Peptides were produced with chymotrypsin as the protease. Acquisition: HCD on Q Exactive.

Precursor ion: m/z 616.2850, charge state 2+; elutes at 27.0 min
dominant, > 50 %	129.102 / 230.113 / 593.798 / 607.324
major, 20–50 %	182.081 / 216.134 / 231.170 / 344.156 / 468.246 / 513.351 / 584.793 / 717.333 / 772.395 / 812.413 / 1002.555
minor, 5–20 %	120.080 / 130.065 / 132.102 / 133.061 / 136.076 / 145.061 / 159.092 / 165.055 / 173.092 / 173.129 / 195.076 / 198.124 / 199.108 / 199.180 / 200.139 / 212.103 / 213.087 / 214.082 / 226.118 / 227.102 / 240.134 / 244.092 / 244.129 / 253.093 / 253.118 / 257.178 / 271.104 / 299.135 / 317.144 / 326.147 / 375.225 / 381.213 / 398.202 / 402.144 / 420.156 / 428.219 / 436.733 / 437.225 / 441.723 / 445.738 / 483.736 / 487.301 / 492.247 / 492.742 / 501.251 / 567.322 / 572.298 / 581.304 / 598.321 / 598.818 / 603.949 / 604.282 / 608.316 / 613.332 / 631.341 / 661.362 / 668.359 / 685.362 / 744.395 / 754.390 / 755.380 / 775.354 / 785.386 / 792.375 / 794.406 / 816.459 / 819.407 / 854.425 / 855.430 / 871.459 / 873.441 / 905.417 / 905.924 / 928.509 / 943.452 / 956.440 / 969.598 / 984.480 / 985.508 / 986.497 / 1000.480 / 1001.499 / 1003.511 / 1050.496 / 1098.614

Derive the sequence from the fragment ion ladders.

The precursor ion (m/z 616.2850, charge 2+) has a neutral mass of 1230.555 Da.

We read the y series from the C-terminus, starting from water plus a proton (19.018):
y1 182.081: +163.063 = Y
y2 253.118: +71.037 = A
y3 381.213: +128.095 = K
y4 468.246: +87.033 = S
y5 567.322: +99.076 = V
y6 668.359: +101.037 = T
y8 812.413: +144.054 = perhaps G + S (order unknown)
y9 943.452: +131.039 = M
y10 1000.480: +57.028 = G
Mass difference, last y ion to MH+: 231.08 = perhaps A + C(+57.02) (order unknown)

Reading from the N-terminal end, the b series starts at a proton (1.007):
b2 145.061: +144.054 = perhaps G + S (order unknown)
b? 420.156: +275.095 = perhaps M(+15.99) + Q (order unknown)
b? 1050.496: +630.340 = an open gap
Interval from the last b ion to the full peptide (MH+ less H2O): 163.06 = Y

Given the precursor mass, the b ion at 145.061 and the y ion at 1000.480 break bonds that are 87.03 apart: S

Result: [144.054 Da]SGM[144.054 Da]TVSKAY, incomplete where a mass is shown.

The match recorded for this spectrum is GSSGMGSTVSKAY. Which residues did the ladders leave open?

GS accounts for the 144.054 gap (calc. 144.053).
GS accounts for the 144.054 gap (calc. 144.053).
Calculated mass 1230.555 Da; observed 1230.555 Da.

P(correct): 0.99
Peak assignments:
  136.076 imm(Y)
  145.061 b2
  182.081 y1
  214.082 b3-H2O
  253.118 y2
  271.104 b4-H2O
  381.213 y3
  398.202 y8-NH3++
  402.144 b5-H2O
  420.156 b5
  468.246 y4
  567.322 y5
  668.359 y6
  794.406 y8-H2O
  812.413 y8
  943.452 y9
  1000.480 y10
  1050.496 b12